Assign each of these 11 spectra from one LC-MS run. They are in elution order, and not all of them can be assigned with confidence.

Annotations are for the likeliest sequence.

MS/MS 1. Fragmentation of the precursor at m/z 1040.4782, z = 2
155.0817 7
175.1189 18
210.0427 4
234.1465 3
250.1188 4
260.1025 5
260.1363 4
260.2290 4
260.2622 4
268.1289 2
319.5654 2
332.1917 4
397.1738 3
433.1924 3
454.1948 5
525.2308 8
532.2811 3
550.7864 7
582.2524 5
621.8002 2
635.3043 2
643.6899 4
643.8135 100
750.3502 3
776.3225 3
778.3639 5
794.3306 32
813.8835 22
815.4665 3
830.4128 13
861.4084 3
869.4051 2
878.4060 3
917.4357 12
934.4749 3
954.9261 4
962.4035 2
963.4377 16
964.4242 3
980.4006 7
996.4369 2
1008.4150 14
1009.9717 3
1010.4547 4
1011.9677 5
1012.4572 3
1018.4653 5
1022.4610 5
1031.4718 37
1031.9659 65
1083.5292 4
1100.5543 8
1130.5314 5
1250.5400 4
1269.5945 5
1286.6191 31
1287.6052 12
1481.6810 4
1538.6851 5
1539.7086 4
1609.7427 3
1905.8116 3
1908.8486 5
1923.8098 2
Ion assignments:
m/z 175.1189: y1+
m/z 532.2811: y5+
m/z 830.4128: y8+
m/z 1100.5543: y11+
m/z 550.7864: y11++
m/z 1286.6191: y13+
m/z 643.8135: y13++
m/z 778.3639: y16++
m/z 813.8835: y17++
m/z 878.4060: y18++
m/z 963.4377: y20++
m/z 1011.9677: y21++
m/z 155.0817: b2+
m/z 268.1289: b3+
m/z 454.1948: b5+
m/z 525.2308: b6+
m/z 582.2524: b7+
m/z 794.3306: b9+
m/z 980.4006: b11+
m/z 1250.5400: b14+
m/z 1083.5292: y11-NH3+
m/z 1269.5945: y13-NH3+
m/z 635.3043: y13-NH3++
m/z 1481.6810: y15-NH3+
m/z 1538.6851: y16-NH3+
m/z 1609.7427: y17-NH3+
m/z 869.4051: y18-H2O++
m/z 1908.8486: y20-NH3+
m/z 954.9261: y20-NH3++
m/z 250.1188: b3-H2O+
m/z 776.3225: b9-H2O+
m/z 1031.4718: prec-H2O++
m/z 1031.9659: prec-NH3++
m/z 397.1738: int(PP(ox)GE)
Suggested sequence: GPP(ox)GEAGPDGEGGRP(ox)GQAGQTR [75%]; something else [25%]

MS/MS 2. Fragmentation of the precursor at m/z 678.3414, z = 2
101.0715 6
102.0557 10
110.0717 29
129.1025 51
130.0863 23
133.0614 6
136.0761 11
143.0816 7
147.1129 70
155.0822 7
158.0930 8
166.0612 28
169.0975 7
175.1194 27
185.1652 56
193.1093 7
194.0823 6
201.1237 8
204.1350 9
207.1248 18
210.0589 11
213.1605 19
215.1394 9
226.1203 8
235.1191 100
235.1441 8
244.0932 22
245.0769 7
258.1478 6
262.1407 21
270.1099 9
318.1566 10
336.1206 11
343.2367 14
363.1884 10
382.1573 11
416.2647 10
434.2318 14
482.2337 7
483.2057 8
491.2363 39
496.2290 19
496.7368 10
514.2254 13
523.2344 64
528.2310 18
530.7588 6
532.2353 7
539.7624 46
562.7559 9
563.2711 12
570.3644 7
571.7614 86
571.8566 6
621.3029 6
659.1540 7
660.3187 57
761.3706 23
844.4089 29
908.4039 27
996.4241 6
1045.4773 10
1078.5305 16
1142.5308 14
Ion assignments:
m/z 147.1129: y1+
m/z 262.1407: y2+
m/z 363.1884: y3+
m/z 434.2318: y4+
m/z 563.2711: y5+
m/z 660.3187: y6+
m/z 761.3706: y7+
m/z 908.4039: y8+
m/z 1045.4773: y9+
m/z 523.2344: y9++
m/z 1142.5308: y10+
m/z 571.7614: y10++
m/z 621.3029: y11++
m/z 213.1605: b2+
m/z 129.1025: y1-H2O+
m/z 130.0863: y1-NH3+
m/z 844.4089: y8-CH4SO+
m/z 491.2363: y9-CH4SO++
m/z 514.2254: y9-H2O++
m/z 539.7624: y10-CH4SO++
m/z 562.7559: y10-H2O++
m/z 185.1652: a2+
m/z 207.1248: int(PH-CO)
m/z 235.1191: int(PH)
m/z 382.1573: int(PHM(ox))
m/z 483.2057: int(PHM(ox)T)
m/z 102.0557: Imm-E
m/z 110.0717: Imm-H
Suggested sequence: IVPHM(ox)TPEATDK via the M+1 peak [99%]
Theoretical neutral mass: 1353.6599 Da | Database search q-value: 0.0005

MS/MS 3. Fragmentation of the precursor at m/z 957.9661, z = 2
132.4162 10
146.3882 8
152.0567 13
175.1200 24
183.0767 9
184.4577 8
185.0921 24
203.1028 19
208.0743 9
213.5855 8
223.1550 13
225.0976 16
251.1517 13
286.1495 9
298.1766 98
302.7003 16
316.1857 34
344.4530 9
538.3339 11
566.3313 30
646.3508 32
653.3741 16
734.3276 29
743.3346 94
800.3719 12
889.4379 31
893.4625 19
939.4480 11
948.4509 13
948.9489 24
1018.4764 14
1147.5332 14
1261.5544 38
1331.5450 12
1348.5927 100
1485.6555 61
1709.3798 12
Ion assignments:
m/z 175.1200: y1+
m/z 646.3508: y5+
m/z 889.4379: y8+
m/z 1018.4764: y9+
m/z 1147.5332: y10+
m/z 1261.5544: y11+
m/z 1348.5927: y12+
m/z 1485.6555: y13+
m/z 743.3346: y13++
m/z 203.1028: b2+
m/z 316.1857: b3+
m/z 566.3313: b5+
m/z 653.3741: b6+
m/z 286.1495: y2-NH3+
m/z 1331.5450: y12-NH3+
m/z 734.3276: y13-H2O++
m/z 185.0921: b2-H2O+
m/z 298.1766: b3-H2O+
m/z 538.3339: a5+
m/z 948.4509: prec-H2O++
m/z 948.9489: prec-NH3++
m/z 223.1550: int(IH-CO)
m/z 225.0976: int(HS)
m/z 251.1517: int(IH)
Suggested sequence: TTLIHSNEEGADETIQR via the M+1 peak [99%]
Theoretical neutral mass: 1912.9126 Da | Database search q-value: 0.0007

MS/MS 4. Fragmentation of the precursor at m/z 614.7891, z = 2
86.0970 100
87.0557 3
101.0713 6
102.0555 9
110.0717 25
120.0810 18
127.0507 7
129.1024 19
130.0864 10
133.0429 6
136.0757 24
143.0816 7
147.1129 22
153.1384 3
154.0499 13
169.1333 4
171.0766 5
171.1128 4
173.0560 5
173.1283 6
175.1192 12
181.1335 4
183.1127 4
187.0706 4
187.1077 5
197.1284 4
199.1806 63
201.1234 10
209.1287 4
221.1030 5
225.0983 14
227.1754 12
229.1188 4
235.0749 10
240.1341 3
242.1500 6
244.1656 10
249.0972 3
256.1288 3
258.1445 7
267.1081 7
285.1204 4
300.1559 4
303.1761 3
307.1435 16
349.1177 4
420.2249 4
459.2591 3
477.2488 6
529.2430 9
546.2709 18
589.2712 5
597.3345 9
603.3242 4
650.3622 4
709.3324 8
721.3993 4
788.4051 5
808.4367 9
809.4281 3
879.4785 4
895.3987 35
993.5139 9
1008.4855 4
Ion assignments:
m/z 175.1192: y1+
m/z 303.1761: y3+
m/z 650.3622: y6+
m/z 721.3993: y7+
m/z 808.4367: y8+
m/z 993.5139: y10+
m/z 235.0749: b2+
m/z 349.1177: b3+
m/z 171.0766: b2-CH4SO+
m/z 285.1204: b3-CH4SO+
m/z 86.0970: Imm-L/I
m/z 87.0557: Imm-N
m/z 120.0810: Imm-F
Suggested sequence: SM(ox)NASASLFGAR via the M+1 peak [60%]; something else [40%]

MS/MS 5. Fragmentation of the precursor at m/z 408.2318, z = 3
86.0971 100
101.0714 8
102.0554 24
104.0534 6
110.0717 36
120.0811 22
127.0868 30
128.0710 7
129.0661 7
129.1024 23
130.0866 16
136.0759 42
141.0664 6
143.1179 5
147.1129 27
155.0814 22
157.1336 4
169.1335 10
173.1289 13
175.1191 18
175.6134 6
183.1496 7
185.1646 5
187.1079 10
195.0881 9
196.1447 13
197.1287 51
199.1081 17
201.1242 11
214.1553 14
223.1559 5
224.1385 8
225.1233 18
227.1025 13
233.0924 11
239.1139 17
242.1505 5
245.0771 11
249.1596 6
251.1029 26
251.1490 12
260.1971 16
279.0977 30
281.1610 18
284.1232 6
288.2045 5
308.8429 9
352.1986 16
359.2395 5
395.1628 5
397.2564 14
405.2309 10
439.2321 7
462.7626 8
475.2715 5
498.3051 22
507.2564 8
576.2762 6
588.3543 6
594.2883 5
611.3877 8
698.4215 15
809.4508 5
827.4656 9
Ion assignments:
m/z 147.1129: y1+
m/z 260.1971: y2+
m/z 397.2564: y3+
m/z 498.3051: y4+
m/z 611.3877: y5+
m/z 698.4215: y6+
m/z 827.4656: y7+
m/z 462.7626: y8++
m/z 308.8429: y8+++
m/z 242.1505: b2+
m/z 129.1024: y1-H2O+
m/z 130.0866: y1-NH3+
m/z 809.4508: y7-H2O+
m/z 405.2309: y7-H2O++
m/z 224.1385: b2-H2O+
m/z 225.1233: b2-NH3+
m/z 281.1610: b3-H2O+
m/z 507.2564: b5-H2O+
m/z 594.2883: b6-H2O+
m/z 101.0714: a1+
m/z 214.1553: a2+
m/z 284.1232: int(GPE)
m/z 352.1986: int(LTH)
m/z 439.2321: int(SLTH)
m/z 86.0971: Imm-L/I
m/z 102.0554: Imm-E
m/z 110.0717: Imm-H
Suggested sequence: QLGPESLTHLK [99%]
Theoretical neutral mass: 1221.6717 Da | Error: +1.5 ppm | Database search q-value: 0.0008

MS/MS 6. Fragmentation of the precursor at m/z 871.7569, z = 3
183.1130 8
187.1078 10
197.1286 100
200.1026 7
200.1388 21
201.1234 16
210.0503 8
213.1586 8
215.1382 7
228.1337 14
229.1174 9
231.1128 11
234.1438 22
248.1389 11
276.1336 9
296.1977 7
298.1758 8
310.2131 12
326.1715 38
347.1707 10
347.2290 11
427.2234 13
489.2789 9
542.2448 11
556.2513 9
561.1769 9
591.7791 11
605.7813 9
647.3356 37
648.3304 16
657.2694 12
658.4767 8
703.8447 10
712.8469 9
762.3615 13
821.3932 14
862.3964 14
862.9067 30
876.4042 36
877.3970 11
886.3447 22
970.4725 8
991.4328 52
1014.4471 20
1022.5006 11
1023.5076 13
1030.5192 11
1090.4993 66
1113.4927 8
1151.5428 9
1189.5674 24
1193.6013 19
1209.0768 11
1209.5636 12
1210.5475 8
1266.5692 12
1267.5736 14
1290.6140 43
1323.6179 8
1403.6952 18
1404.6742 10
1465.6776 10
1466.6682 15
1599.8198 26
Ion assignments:
m/z 234.1438: y2+
m/z 347.2290: y3+
m/z 647.3356: y6+
m/z 762.3615: y7+
m/z 876.4042: y8+
m/z 991.4328: y9+
m/z 1090.4993: y10+
m/z 1189.5674: y11+
m/z 1290.6140: y12+
m/z 1403.6952: y13+
m/z 1599.8198: y15+
m/z 1209.0768: y22++
m/z 197.1286: b2+
m/z 326.1715: b3+
m/z 427.2234: b4+
m/z 542.2448: b5+
m/z 657.2694: b6+
m/z 886.3447: b8+
m/z 1014.4471: b9+
m/z 556.2513: b10++
m/z 1210.5475: b11+
m/z 605.7813: b11++
m/z 712.8469: b13++
m/z 970.4725: y18-NH3++
m/z 703.8447: b13-H2O++
m/z 298.1758: a3+
m/z 183.1130: int(TV-H2O)
m/z 201.1234: int(TV)
m/z 213.1586: int(VI)
m/z 215.1382: int(IT)
m/z 229.1174: int(VE)
m/z 310.2131: int(PVI)
Suggested sequence: PVETDDNDKPVITVVDNDGNELSK [99%]
Theoretical neutral mass: 2612.2453 Da | Error: +1.4 ppm | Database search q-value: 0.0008

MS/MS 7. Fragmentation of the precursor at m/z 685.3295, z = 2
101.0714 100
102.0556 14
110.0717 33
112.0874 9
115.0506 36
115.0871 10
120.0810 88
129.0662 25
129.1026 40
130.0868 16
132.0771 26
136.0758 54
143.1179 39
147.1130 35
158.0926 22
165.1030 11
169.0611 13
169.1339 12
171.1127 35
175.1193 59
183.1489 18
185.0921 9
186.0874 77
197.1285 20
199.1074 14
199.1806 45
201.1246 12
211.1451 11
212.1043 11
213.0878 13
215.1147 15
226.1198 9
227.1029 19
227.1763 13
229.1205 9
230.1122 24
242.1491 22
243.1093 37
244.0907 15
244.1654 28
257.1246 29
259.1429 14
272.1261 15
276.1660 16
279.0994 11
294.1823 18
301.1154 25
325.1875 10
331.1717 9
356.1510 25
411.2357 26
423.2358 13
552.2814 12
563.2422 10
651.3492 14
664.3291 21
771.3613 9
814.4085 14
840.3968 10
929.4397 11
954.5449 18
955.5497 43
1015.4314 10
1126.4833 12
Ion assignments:
m/z 147.1130: y1+
m/z 294.1823: y2+
m/z 771.3613: y7+
m/z 1015.4314: y9+
m/z 227.1763: b2+
m/z 129.1026: y1-H2O+
m/z 130.0868: y1-NH3+
m/z 563.2422: y10-H2O++
m/z 199.1806: a2+
m/z 101.0714: Imm-Q
m/z 102.0556: Imm-E
m/z 120.0810: Imm-F
Suggested sequence: IIQN(deam)EGMSAMFK [70%]; something else [30%]

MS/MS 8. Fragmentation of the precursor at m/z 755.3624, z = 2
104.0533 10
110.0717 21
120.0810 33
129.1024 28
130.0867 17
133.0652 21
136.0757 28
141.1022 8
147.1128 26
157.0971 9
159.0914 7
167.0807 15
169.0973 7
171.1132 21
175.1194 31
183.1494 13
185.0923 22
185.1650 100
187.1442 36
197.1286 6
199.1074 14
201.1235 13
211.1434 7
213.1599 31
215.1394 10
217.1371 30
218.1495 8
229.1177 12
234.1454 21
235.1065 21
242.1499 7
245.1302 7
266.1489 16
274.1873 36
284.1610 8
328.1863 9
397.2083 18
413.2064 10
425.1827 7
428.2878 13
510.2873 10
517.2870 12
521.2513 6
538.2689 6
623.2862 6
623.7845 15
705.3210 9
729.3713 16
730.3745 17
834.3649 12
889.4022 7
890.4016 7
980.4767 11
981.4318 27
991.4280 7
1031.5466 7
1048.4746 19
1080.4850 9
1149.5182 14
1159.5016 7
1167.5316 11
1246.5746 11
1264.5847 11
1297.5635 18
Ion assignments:
m/z 175.1194: y1+
m/z 274.1873: y2+
m/z 705.3210: y6+
m/z 834.3649: y7+
m/z 981.4318: y8+
m/z 1080.4850: y9+
m/z 1167.5316: y10+
m/z 1264.5847: y11+
m/z 245.1302: b2+
m/z 1149.5182: y10-H2O+
m/z 1246.5746: y11-H2O+
m/z 623.7845: y11-H2O++
m/z 217.1371: a2+
m/z 266.1489: int(PSV-H2O)
m/z 284.1610: int(PSV)
m/z 104.0533: Imm-M
m/z 120.0810: Imm-F
Suggested sequence: MLPSVFENSDDVR via the M+1 peak [99%]
Theoretical neutral mass: 1507.6977 Da | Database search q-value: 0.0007

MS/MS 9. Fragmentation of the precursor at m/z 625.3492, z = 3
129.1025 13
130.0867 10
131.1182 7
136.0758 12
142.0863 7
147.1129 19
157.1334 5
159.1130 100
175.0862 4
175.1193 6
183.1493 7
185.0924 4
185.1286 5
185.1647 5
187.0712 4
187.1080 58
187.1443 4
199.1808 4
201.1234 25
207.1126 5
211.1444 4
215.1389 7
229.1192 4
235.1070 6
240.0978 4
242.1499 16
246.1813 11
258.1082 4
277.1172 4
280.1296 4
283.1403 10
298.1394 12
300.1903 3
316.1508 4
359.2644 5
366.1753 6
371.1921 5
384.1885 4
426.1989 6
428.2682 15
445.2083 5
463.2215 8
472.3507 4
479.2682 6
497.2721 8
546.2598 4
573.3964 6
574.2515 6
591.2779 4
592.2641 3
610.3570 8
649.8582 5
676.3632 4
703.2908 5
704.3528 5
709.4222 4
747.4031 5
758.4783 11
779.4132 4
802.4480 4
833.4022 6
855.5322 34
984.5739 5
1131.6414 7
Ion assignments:
m/z 147.1129: y1+
m/z 246.1813: y2+
m/z 359.2644: y3+
m/z 472.3507: y4+
m/z 573.3964: y5+
m/z 758.4783: y7+
m/z 855.5322: y8+
m/z 428.2682: y8++
m/z 984.5739: y9+
m/z 1131.6414: y10+
m/z 187.1080: b2+
m/z 300.1903: b3+
m/z 129.1025: y1-H2O+
m/z 130.0867: y1-NH3+
m/z 779.4132: y13-NH3++
m/z 159.1130: a2+
m/z 187.1443: int(TL-CO)
m/z 215.1389: int(TL)
m/z 240.0978: int(QE-H2O)
m/z 242.1499: int(LQ)
m/z 258.1082: int(QE)
m/z 277.1172: int(FE)
m/z 283.1403: int(PGQ)
m/z 298.1394: int(EK(cm)-H2O)
m/z 316.1508: int(EK(cm))
m/z 371.1921: int(LQE)
m/z 384.1885: int(PGQT)
m/z 445.2083: int(EK(cm)F-H2O)
m/z 463.2215: int(EK(cm)F)
m/z 497.2721: int(PGQTL)
m/z 591.2779: int(QEK(cm)F)
m/z 592.2641: int(EK(cm)FE)
m/z 610.3570: int(PGQTLI)
Suggested sequence: SVLQEK(cm)FEPGQTLIVK [70%]; something else [30%]

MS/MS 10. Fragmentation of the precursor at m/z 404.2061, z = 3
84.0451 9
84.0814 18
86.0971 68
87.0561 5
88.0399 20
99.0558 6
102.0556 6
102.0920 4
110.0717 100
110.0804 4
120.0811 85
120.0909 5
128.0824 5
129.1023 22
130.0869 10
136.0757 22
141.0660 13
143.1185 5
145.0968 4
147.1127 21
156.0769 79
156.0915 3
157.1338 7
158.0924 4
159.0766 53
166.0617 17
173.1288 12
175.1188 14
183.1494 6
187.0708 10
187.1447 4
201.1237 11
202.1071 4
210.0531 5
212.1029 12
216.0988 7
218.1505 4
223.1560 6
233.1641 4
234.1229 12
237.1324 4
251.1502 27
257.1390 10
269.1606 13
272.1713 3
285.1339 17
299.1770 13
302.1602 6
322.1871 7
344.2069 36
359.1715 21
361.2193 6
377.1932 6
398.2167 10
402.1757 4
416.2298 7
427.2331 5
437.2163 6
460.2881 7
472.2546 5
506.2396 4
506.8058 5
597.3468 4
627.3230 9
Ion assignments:
m/z 156.0769: y1+
m/z 269.1606: y2+
m/z 416.2298: y3+
m/z 627.3230: y5+
m/z 187.0708: b2+
m/z 437.2163: b4+
m/z 251.1502: y2-H2O+
m/z 398.2167: y3-H2O+
m/z 88.0399: a1+
m/z 159.0766: a2+
m/z 212.1029: int(PN)
m/z 257.1390: int(HF-CO)
m/z 285.1339: int(HF)
m/z 322.1871: int(AIH)
m/z 359.1715: int(FPN)
m/z 472.2546: int(PNFI)
m/z 506.2396: int(FPNF)
m/z 86.0971: Imm-L/I
m/z 87.0561: Imm-N
m/z 110.0717: Imm-H
m/z 120.0811: Imm-F
Suggested sequence: DAIHFPNFIH [99%]
Theoretical neutral mass: 1209.5931 Da | Error: +2.8 ppm | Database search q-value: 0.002

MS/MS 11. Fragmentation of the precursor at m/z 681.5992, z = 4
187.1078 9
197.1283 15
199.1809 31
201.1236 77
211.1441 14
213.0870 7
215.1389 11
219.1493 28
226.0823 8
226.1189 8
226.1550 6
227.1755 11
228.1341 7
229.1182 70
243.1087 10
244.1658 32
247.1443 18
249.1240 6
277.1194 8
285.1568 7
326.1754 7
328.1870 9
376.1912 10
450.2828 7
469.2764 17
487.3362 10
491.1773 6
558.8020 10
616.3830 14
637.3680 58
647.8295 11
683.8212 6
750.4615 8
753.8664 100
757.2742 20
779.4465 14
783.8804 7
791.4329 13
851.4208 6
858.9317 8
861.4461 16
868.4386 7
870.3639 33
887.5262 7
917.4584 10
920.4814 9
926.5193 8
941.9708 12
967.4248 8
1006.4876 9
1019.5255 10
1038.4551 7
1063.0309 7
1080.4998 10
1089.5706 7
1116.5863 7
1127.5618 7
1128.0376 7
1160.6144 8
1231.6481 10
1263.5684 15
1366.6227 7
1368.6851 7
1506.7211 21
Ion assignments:
m/z 487.3362: y4+
m/z 616.3830: y5+
m/z 779.4465: y6+
m/z 926.5193: y7+
m/z 1089.5706: y8+
m/z 1160.6144: y9+
m/z 1231.6481: y10+
m/z 1368.6851: y11+
m/z 868.4386: y14++
m/z 941.9708: y15++
m/z 1006.4876: y16++
m/z 1063.0309: y17++
m/z 1127.5618: y18++
m/z 227.1755: b2+
m/z 469.2764: b4+
m/z 199.1809: a2+
Suggested sequence: LLNQELEFETHHAAYFYEAIRK via the M+1 peak [99%]
Theoretical neutral mass: 2721.3551 Da | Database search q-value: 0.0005

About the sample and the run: The study's record names Caenorhabditis elegans and Homo sapiens. The proteins had been digested by trypsin. The instrument in this experiment was Q Exactive HF; ions were fragmented by HCD.